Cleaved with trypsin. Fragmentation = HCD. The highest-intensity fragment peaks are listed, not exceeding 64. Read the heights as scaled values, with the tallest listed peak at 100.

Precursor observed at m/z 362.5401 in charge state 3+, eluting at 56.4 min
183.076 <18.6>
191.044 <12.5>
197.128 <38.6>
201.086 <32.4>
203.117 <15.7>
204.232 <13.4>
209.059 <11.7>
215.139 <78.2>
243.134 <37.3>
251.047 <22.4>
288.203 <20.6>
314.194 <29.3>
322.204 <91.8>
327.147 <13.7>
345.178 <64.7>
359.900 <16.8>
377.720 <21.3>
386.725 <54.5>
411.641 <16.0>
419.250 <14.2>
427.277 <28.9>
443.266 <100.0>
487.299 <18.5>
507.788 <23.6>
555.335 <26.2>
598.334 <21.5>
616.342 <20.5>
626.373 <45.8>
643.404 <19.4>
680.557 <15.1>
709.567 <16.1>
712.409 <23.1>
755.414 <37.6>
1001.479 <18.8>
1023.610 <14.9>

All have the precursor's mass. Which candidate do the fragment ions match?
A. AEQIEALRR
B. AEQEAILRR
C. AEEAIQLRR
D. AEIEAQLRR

Best fit: D

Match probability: 0.99
Identified fragments: y5 = 643.404; y5++ = 322.204; y6++ = 386.725; y7++ = 443.266; y8++ = 507.788; b2 = 201.086; y2-NH3 = 314.194; y3-NH3 = 427.277; y4-NH3 = 555.335; y5-NH3 = 626.373; y6-NH3 = 755.414; y6-H2O++ = 377.720; b2-H2O = 183.076; int. EI-CO = 215.139; int. EI = 243.134